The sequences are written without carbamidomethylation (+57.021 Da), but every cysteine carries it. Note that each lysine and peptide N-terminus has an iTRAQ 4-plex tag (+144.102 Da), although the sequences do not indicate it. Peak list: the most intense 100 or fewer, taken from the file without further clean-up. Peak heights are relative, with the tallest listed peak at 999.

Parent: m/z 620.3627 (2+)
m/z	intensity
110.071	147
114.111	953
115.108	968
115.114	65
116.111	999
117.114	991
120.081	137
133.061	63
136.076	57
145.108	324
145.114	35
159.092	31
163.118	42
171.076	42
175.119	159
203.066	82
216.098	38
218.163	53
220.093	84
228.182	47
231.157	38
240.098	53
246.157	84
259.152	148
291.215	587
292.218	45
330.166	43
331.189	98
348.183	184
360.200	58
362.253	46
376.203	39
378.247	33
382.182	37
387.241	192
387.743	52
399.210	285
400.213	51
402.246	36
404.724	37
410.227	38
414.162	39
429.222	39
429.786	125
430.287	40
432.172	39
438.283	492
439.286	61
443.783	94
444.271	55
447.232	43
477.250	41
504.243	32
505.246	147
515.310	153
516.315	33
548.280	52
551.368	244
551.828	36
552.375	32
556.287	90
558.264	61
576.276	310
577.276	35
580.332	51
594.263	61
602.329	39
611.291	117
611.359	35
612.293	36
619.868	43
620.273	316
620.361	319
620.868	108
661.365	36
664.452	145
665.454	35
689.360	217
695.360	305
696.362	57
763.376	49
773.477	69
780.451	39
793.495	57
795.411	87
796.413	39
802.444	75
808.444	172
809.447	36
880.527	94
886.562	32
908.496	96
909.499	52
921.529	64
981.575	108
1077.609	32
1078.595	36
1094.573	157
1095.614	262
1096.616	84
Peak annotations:
y1 +K	291.215
y2 +F	438.283
y3 +L	551.368
y4 +L	664.452
y5 +E	793.495
y6 +S	880.527
y7 +T	981.575
b1 +N	259.152
b2 +T	360.200
b3 +S	447.232
b4 +E	576.276
b5 +L	689.360
b6 +L	802.444
b3-H2O	429.222
b4-H2O	558.264
a1	231.157
a4	548.280
a5	661.365
precursor-H2O 2+	611.359
precursor 2+	620.361
SEL internal	330.166
imm F	120.081
intact tag	145.108
tag reporter	114.111
tag reporter	115.108
tag reporter	115.114
tag reporter	116.111
tag reporter	117.114
y1 isotope	292.218
y2 isotope	439.286
y3 isotope	552.375
b4 isotope	577.276
precursor 2+ isotope	620.868
y4 isotope	665.454
Putative peptide: NTSELLFK - 0.99
Molecular formula: C51[13C]6H94N12[15N]2O16; Explained intensity: 60%; Bonds covered: 7 of 7; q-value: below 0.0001; From protein: Oxidoreductase NAD-binding domain-containing protein 1 (Oxnad1, Q8VE38); Observed mass: 1238.711 Da; Residues the ladder does not order: none

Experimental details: The sample under study is from Mus musculus. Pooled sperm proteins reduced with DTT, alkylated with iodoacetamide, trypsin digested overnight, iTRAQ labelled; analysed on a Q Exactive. Experimental condition: material: sperm; itraq mix: Cmtm4 knockout and wild type. The sample was digested using trypsin. The experiment used Q Exactive as its mass spectrometer.